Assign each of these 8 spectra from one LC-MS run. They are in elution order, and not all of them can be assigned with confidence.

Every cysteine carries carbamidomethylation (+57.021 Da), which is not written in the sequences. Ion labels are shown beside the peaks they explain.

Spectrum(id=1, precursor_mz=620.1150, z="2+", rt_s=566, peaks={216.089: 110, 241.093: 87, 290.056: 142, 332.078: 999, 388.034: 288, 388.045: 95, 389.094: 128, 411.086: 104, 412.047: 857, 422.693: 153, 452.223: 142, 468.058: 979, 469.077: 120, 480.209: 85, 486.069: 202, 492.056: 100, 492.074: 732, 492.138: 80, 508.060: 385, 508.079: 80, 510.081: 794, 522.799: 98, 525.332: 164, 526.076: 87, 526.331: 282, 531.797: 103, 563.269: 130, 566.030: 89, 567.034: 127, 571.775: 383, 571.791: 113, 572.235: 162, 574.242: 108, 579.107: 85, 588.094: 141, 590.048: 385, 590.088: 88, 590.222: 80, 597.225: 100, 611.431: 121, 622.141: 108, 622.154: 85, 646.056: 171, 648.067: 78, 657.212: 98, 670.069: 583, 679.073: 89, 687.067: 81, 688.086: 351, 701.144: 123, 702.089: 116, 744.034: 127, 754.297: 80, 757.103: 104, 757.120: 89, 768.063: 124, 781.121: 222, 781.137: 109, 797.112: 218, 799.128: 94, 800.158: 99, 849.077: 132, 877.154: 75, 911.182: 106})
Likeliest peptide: unassigned

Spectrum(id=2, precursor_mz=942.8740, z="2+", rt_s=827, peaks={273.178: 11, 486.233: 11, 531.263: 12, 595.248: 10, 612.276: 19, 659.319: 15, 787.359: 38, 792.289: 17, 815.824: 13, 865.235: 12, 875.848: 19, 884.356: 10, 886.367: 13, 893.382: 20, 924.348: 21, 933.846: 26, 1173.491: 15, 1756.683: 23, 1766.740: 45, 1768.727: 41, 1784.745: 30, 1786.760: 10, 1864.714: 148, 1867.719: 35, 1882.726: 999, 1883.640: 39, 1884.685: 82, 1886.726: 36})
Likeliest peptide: no reliable match

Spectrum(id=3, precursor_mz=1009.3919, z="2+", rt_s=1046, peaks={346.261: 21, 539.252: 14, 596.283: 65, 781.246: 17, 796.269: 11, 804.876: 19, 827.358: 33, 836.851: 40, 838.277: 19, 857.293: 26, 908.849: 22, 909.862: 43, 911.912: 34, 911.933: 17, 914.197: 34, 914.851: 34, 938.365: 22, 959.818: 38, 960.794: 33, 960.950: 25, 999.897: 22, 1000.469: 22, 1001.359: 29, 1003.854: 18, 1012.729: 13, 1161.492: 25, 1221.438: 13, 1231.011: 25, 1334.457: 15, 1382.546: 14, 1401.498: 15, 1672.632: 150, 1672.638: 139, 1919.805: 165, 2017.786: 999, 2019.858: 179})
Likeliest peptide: no peptide assigned

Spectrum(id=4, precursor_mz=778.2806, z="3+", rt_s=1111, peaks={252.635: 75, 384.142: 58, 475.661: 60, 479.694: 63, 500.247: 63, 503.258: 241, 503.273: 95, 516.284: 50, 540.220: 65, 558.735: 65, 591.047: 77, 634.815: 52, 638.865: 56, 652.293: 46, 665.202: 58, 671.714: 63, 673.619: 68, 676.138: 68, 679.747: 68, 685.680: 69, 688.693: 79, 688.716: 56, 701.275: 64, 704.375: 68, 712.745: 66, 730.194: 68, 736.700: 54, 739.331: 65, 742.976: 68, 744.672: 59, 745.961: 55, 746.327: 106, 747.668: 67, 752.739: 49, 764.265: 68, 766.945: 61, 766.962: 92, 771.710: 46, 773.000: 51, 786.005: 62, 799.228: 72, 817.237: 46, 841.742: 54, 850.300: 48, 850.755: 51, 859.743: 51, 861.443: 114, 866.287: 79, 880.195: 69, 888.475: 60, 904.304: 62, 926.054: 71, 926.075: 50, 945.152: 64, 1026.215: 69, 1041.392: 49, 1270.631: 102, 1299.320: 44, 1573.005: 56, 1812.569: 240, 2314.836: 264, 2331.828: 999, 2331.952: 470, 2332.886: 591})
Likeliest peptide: no peptide assigned

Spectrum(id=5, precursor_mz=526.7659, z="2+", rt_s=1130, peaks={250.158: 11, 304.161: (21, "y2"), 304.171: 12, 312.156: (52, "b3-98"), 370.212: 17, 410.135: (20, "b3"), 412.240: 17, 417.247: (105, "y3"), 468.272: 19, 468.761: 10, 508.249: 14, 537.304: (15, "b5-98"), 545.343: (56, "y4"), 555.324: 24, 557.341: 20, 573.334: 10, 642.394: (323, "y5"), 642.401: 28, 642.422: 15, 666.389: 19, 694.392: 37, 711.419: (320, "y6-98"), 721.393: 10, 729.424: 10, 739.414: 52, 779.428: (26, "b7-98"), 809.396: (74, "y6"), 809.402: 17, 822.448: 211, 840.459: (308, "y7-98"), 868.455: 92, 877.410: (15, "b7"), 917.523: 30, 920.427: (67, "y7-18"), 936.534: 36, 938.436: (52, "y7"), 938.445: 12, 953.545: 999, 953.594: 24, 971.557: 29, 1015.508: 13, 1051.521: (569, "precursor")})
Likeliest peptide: IES[+79.9663]PKLER selected as M+1
Probability correct: 0.90
PTMs: phosphorylation on S3
Chemical formula: C42H75N12O17P
Monoisotopic mass: 1050.5111 Da
Intensity explained: 53%

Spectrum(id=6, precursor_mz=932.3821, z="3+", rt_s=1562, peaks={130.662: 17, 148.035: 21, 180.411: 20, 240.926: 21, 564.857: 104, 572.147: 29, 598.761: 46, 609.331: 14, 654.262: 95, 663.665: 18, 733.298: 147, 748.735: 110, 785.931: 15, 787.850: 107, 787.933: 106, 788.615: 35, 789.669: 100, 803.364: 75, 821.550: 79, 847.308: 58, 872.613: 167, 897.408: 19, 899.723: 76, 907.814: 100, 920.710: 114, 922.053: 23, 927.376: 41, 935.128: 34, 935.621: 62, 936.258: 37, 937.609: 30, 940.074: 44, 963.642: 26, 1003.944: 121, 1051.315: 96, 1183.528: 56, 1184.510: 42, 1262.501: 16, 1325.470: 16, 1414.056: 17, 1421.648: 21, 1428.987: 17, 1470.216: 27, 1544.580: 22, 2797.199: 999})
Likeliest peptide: unidentified

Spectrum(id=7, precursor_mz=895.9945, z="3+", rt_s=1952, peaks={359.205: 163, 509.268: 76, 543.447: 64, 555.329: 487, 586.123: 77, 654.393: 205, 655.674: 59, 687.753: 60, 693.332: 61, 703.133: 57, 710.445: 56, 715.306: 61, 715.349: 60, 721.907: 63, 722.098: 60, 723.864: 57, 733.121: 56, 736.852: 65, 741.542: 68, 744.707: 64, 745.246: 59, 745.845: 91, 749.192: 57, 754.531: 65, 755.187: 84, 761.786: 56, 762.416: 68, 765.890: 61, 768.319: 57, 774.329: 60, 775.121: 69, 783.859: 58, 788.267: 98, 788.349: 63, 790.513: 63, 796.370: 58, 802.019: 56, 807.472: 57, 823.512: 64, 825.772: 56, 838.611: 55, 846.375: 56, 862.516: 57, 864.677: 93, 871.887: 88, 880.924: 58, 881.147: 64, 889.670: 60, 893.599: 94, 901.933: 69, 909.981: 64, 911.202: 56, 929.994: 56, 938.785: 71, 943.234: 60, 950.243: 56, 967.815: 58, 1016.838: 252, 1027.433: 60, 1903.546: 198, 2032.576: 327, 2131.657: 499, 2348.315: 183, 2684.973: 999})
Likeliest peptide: unassigned

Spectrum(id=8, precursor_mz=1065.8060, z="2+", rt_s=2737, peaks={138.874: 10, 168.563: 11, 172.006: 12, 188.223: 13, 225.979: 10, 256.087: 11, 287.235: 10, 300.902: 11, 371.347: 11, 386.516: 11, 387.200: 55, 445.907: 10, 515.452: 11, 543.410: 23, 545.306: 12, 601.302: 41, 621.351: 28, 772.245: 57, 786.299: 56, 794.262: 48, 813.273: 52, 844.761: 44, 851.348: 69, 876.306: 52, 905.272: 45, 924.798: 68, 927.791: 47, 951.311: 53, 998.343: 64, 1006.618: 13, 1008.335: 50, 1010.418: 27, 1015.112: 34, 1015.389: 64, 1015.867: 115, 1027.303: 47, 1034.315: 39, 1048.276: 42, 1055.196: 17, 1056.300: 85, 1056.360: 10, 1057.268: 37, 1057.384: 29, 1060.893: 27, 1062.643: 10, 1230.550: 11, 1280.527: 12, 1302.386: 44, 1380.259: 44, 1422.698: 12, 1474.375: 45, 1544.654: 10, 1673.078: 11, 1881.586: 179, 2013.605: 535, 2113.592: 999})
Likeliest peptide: unassigned

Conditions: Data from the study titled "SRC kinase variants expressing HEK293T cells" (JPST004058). The sample was sourced from Homo sapiens. The sample: strain: HEK293T; material: cell lysate; extract: TiO2 phosphopeptide enrichment. Digestion enzyme: trypsin.